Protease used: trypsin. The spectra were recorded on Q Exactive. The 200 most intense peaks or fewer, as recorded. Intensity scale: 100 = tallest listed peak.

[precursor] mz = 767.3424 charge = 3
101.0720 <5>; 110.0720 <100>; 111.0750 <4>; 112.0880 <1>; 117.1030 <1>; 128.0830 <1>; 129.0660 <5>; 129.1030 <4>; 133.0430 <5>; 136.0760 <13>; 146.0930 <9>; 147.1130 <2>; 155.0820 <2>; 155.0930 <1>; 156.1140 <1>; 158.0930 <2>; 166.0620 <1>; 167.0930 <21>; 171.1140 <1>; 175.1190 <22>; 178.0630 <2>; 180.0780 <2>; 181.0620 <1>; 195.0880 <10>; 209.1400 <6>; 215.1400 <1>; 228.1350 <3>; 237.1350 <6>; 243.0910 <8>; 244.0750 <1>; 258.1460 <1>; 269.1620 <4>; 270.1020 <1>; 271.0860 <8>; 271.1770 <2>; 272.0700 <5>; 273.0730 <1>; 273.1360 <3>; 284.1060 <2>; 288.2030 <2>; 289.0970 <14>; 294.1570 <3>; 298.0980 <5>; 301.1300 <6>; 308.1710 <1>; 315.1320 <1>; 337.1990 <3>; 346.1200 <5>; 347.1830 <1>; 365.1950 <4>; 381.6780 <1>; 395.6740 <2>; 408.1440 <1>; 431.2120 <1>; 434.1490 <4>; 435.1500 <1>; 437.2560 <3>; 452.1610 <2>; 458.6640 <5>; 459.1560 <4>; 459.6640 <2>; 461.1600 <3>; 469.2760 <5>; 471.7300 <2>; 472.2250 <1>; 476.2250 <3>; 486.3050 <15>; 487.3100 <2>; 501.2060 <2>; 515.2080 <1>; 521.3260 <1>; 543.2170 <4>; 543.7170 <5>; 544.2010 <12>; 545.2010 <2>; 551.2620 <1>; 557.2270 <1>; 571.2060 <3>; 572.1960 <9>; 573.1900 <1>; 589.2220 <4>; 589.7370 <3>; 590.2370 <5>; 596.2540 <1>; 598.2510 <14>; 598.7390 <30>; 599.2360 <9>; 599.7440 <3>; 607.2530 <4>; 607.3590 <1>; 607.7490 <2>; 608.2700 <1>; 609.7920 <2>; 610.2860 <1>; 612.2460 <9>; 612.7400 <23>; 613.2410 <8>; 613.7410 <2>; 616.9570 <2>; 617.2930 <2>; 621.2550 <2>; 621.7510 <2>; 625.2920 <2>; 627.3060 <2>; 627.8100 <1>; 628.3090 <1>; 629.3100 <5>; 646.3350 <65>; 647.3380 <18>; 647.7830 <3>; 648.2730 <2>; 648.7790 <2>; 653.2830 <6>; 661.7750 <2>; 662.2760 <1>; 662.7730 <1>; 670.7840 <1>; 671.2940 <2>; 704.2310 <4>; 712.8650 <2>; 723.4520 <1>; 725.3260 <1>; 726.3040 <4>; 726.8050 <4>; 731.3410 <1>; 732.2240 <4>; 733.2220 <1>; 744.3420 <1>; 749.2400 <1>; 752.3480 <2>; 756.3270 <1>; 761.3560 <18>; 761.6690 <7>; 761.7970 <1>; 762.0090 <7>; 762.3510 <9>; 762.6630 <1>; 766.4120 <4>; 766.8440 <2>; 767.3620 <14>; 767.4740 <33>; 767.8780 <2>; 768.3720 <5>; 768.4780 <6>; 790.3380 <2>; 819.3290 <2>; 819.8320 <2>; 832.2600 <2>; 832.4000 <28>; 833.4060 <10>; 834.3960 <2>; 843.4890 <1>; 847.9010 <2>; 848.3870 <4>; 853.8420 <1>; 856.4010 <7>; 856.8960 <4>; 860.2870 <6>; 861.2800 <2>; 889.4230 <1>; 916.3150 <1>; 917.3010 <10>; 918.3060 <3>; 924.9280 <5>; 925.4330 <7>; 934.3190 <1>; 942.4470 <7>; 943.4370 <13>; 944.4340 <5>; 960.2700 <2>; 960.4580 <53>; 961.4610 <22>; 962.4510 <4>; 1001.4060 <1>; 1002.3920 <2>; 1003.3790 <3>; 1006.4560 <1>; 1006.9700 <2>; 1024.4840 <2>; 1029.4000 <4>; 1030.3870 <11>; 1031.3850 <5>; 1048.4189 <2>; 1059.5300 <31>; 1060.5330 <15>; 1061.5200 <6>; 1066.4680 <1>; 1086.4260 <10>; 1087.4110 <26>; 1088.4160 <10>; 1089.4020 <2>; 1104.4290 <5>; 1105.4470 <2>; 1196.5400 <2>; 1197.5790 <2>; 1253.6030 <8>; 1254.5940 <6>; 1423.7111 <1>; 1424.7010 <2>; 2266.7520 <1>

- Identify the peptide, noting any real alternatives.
  QC(cam)YHC(cam)QGLGHVQADC(cam)PTLR (firm, 99%)

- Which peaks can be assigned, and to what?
  110.0720: immonium H; 646.3350: y5; 960.4580: y8; 1059.5300: y9; 832.4000: y7; 1087.4110: b9-NH3; 612.7400: b10-NH3++; 961.4610: y8 iso1; 175.1190: y1; 167.0930: internal GH-CO; 647.3380: y5 iso1; 761.3560: y6; 1060.5330: y9 iso1; 486.3050: y4; 289.0970: b2; 943.4370: y8-NH3; 136.0760: immonium Y; 544.2010: b9-NH3++; 1030.3870: b8-NH3; 195.0880: internal GH; 1086.4260: b9-H2O; 833.4060: y7 iso1; 1088.4160: b9-NH3 iso1; 917.3010: b7-NH3; 612.2460: b10-H2O++; 572.1960: b4-NH3; 1253.6030: y11; 613.2410: b10-NH3++ iso1; 271.0860: b2-H2O; 761.6690: prec-NH3+++; 942.4470: y8-H2O; 856.4010: y15++; 762.0090: prec-NH3+++ iso1; 925.4330: y16++ iso1; 209.1400: internal HV-CO; 860.2870: b6-NH3; 237.1350: internal HV; 301.1300: internal YH; 629.3100: y5-NH3; 469.2760: y4-NH3; 101.0720: a1; 1031.3850: b8-NH3 iso1; 944.4340: y8-NH3 iso1; 272.0700: b2-NH3; 458.6640: b7-H2O++; 1104.4290: b9; 924.9280: y16++; 543.7170: b9-H2O++; 346.1200: internal C(cam)QG; 133.0430: immonium C(cam); 298.0980: internal HC(cam); 365.1950: internal HVQ; 726.3040: b12-NH3++; 111.0750: immonium H iso1; 726.8050: b12-NH3++ iso1; 1029.4000: b8-H2O; 732.2240: b5-NH3; 589.2220: b4; 856.8960: y15++ iso1; 459.1560: b7-NH3++; 434.1490: b3-H2O; 273.1360: internal YH-CO; 461.1600: internal C(cam)YH; 294.1570: internal GHV; 228.1350: internal VQ; 918.3060: b7-NH3 iso1; 571.2060: b4-H2O; 847.9010: y15-NH3++; 819.8320: b14-NH3++ iso1; 452.1610: b3; 158.0930: y1-NH3; 819.3290: b14-NH3++; 487.3100: y4 iso1; 627.3060: y11++; 471.7300: y8-H2O++; 616.9570: y16+++; 621.7510: b10++ iso1; 288.2030: y2; 661.7750: b11-H2O++; 621.2550: b10++; 617.2930: y16+++ iso1; 613.7410: b10-NH3++ iso2; 271.1770: y2-NH3; 308.1710: internal LGH; 916.3150: b7-H2O; 112.0880: immonium R-NH3; 670.7840: b11++; 1423.7111: y13; 472.2250: y8-NH3++; 315.1320: internal QAD; 515.2080: b8-H2O++; 1006.4560: y17++; 171.1140: internal GL; 662.2760: b11-H2O++ iso1; 733.2220: b5-NH3 iso1; 270.1020: internal HC(cam)-CO; 662.7730: b11-H2O++ iso2; 934.3190: b7; 627.8100: y11++ iso1; 215.1400: internal TL; 273.0730: b2-NH3 iso1; 744.3420: y6-NH3; 628.3090: y11++ iso2; 435.1500: b3-H2O iso1